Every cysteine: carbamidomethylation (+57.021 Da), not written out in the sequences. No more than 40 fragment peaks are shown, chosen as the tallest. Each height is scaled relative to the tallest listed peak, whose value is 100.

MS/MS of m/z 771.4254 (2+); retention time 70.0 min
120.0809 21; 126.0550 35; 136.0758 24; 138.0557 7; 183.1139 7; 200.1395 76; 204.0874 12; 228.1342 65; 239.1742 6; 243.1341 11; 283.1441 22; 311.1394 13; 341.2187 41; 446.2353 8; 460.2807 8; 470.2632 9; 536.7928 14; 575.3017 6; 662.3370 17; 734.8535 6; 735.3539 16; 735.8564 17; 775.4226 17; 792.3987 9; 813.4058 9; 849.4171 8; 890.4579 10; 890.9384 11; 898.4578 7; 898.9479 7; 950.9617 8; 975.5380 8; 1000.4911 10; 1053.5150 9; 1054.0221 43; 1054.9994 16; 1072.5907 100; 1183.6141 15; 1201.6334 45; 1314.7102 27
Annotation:
1072.5907 y10
200.1395 a2
228.1342 b2
1201.6334 y11
341.2187 b3
1314.7102 y12
662.3370 y6
775.4226 y7
1183.6141 y11-H2O
536.7928 y10(2+)
243.1341 int(IE)
470.2632 b4
975.5380 y9
460.2807 y4
575.3017 y5
Top hit: NLIEPSLLSDAELK
Confidence in the match: 0.99
Mods: none; Monoisotopic mass: 1540.8348 Da; Explained intensity: 58%; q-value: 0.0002; Protein match: Probable Xaa-Pro aminopeptidase P (ampp, Q2U7S5); Position in protein: 605-618; Organism: Aspergillus oryzae; Measured neutral mass: 1540.836 Da

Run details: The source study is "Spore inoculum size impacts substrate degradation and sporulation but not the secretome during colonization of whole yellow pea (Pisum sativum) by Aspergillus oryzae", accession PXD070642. The study covers Lathyrus oleraceus and Aspergillus oryzae RIB40. Sample conditions: material: aqueous extract of colonized pea; time: 7 days; medium: whole yellow pea (solid-state fermentation). Digestion protease: trypsin. Mass spectrometer: Orbitrap Exploris 480.